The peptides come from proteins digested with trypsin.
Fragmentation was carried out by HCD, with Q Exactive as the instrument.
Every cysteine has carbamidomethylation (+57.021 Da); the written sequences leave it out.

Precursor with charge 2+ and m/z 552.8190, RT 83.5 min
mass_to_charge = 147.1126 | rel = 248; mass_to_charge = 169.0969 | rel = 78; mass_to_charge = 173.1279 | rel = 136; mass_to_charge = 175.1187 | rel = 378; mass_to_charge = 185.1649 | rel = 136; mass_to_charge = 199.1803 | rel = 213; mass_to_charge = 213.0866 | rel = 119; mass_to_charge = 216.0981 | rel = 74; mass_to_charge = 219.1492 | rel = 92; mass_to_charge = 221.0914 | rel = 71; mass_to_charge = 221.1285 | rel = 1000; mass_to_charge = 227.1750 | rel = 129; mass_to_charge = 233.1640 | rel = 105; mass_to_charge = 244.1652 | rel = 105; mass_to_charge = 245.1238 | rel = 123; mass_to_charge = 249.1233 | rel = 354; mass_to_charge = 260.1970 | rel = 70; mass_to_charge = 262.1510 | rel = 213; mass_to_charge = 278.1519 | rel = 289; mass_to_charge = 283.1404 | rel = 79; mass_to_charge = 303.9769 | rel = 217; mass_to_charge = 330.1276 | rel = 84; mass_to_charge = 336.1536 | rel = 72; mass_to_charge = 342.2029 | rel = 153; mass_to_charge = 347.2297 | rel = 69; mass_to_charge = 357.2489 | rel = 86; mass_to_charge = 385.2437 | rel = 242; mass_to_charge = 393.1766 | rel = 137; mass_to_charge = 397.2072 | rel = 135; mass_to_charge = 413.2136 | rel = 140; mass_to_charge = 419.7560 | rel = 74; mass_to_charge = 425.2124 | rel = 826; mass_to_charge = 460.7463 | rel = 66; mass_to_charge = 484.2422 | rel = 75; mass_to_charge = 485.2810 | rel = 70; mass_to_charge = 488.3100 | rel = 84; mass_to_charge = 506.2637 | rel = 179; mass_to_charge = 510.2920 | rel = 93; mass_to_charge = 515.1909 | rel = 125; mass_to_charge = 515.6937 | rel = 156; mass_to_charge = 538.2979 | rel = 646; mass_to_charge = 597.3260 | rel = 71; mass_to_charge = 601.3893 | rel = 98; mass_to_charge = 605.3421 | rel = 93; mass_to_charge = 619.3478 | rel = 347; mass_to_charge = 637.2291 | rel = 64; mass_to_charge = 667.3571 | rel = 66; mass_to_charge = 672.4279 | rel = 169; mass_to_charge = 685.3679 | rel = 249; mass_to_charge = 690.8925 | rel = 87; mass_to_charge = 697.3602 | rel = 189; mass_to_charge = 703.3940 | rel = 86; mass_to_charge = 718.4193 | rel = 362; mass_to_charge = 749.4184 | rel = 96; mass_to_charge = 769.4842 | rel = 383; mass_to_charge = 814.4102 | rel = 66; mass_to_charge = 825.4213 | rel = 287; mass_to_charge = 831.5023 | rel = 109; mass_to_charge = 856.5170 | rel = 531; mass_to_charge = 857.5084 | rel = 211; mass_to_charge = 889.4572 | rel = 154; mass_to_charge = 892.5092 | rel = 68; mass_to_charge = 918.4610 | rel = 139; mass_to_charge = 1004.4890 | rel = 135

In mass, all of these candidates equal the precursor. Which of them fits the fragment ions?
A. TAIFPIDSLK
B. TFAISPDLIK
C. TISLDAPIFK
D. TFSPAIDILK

Best fit: D
Count of matched b and y ions: 3 for A, 5 for B, 1 for C and 10 for D.

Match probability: 0.99
Ion assignments:
- 221.1285: a2
- 856.5170: y8
- 769.4842: y7
- 249.1233: b2
- 147.1126: y1
- 385.2437: y7(2+)
- 672.4279: y6
- 342.2029: int(IDI)
- 397.2072: int(PAID)
- 601.3893: y5
- 510.2920: int(PAIDI)
- 488.3100: y4
- 419.7560: y8-H2O(2+)
- 336.1536: b3
- 260.1970: y2
Another precursor seems to contribute: GTGRIPDQLVILDMK, charge 3, m/z 552.64; its peaks: b3 216.0981, y2 278.1519, b5 485.2810, y4 506.2637, y5 619.3478, b7 697.3602, y6 718.4193, b8 825.4213, y7 831.5023